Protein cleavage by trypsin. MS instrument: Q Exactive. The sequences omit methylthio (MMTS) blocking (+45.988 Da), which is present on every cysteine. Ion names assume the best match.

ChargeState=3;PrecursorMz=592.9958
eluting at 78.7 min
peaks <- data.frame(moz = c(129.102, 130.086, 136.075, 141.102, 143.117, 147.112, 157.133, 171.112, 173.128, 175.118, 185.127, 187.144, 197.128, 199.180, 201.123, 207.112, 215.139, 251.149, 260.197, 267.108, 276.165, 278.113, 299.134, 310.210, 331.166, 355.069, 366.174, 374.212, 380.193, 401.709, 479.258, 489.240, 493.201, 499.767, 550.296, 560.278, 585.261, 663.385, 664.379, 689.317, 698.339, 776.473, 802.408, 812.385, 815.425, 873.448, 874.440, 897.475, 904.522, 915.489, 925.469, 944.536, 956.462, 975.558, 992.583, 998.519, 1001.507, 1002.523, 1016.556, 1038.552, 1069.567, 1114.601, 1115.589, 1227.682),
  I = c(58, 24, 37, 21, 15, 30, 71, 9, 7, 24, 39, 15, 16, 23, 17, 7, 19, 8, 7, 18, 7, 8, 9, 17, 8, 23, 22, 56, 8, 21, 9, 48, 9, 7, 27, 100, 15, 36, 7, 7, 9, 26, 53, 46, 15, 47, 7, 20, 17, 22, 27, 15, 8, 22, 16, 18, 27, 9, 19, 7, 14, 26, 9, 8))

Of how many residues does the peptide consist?
A total of 15 residues.

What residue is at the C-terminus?
Arginine (R)

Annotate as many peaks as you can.
175.118 [y1 +R]; 374.212 [y3 +AQ]; 489.240 [y4 +D]; 560.278 [y5 +A]; 802.408 [y6 +K[GG]]; 401.709 [y6 2+]; 873.448 [y7 +A]; 1001.507 [y8 +Q]; 1114.601 [y9 +I]; 1227.682 [y10 +I]; 185.127 [b2 +AL]; 550.296 [b5 +VEH]; 663.385 [b6 +I]; 776.473 [b7 +I]; 904.522 [b8 +Q]; 975.558 [b9 +A]; 157.133 [a2]; 251.149 [internal HI]; 267.108 [internal EH]; 366.174 [internal VEH]; 380.193 [internal EHI]; 479.258 [internal LVEH]

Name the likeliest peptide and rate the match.
  ALVEHIIQAK[GG]ADAQR [0.90]

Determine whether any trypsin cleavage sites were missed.
Zero.